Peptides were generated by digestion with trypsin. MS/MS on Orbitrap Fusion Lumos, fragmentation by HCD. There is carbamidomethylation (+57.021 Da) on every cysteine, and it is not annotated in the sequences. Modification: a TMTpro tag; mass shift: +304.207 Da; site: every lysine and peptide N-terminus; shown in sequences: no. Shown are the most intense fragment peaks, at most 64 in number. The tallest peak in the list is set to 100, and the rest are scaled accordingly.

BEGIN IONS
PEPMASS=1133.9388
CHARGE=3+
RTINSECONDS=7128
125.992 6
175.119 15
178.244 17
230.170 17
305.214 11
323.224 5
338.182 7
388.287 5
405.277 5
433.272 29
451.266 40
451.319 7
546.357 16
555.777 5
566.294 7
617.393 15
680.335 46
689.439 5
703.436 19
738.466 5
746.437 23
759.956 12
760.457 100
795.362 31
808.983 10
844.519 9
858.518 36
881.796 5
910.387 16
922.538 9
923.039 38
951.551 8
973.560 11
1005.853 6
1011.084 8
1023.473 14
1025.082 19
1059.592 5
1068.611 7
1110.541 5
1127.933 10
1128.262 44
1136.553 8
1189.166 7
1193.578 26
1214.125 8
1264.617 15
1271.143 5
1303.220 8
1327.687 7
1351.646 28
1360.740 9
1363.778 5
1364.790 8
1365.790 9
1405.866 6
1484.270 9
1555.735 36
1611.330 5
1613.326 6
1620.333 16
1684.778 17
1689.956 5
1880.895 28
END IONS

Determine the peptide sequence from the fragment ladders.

The 3+ precursor at m/z 1133.9388 corresponds to a neutral mass of 3398.795 Da.

Starting from water plus a proton (19.018), the y series reads from the C-terminus:
y1 175.119: +156.101 = R
y2 338.182: +163.063 = Y
y3 451.266: +113.084 = L/I
y4 566.294: +115.028 = D
y5 680.335: +114.041 = N
y6 795.362: +115.027 = D
y7 910.387: +115.025 = D
y8 1023.473: +113.086 = L/I
y9 1136.553: +113.080 = L/I
y10 1193.578: +57.025 = G
y11 1264.617: +71.039 = A
y12 1351.646: +87.029 = S
y14 1555.735: +204.089 = a gap that fits F + G (order open)
y15 1684.778: +129.043 = E
y17 1880.895: +196.117 = a gap that fits P + V (order open)
Step from the final y ion to the whole peptide (MH+): 1518.91 = an open gap

b series, N-terminal end first, starting from the mass of a proton (1.007):
b1 433.272: +432.265 = Q with the terminal +304.21
b2 546.357: +113.085 = L/I
b3 617.393: +71.036 = A
b4 746.437: +129.044 = E
b6 973.560: +227.123 = a gap that fits A + R, or L/I + N, or Q + V (order open)
b7 1405.866: +432.306 = K(+304.21)

Joining the ladders at b 1405.866 and y 1880.895: 114.05 = N

That gives QLAE[227.123]KN[196.117]E[204.089]SAGLLDDNDLYR; these steps do not settle the rest. L is written for L/I.

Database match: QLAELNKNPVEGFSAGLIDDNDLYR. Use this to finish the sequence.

- LN: calculated 227.127, observed 227.123
- PV: calculated 196.121, observed 196.117
- GF: calculated 204.090, observed 204.089
Peptide mass: 3398.797 Da (calculated).

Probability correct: 99%
Assigned peaks: 760.457 b(8)++ | 680.335 y(5) | 1128.262 precursor-NH3+++ | 451.266 y(3) | 923.039 b(11)++ | 858.518 b(10)++ | 1555.735 y(14) | 795.362 y(6) | 433.272 b(1) | 1351.646 y(12) | 1880.895 y(17) | 1193.578 y(10) | 746.437 b(4) | 1025.082 b(13)++ | 703.436 b(7)++ | 1684.778 y(15) | 546.357 b(2) | 910.387 y(7) | 617.393 b(3) | 1264.617 y(11) | 175.119 y(1) | 1023.473 y(8) | 973.560 b(6) | 305.214 whole tag | 1127.933 precursor-H2O+++ | 808.983 b(9)++ | 1484.270 y(24)++ | 1360.740 b(20)++ | 951.551 b(12)++ | 1303.220 b(19)++ | 1136.553 y(9) | 1214.125 y(19)++ | 1327.687 y(21)++ | 566.294 y(4) | 1189.166 b(17)++ | 338.182 y(2) | 1405.866 b(7) | 1059.592 b(14)-H2O++ | 405.277 a(1) | 1271.143 y(20)++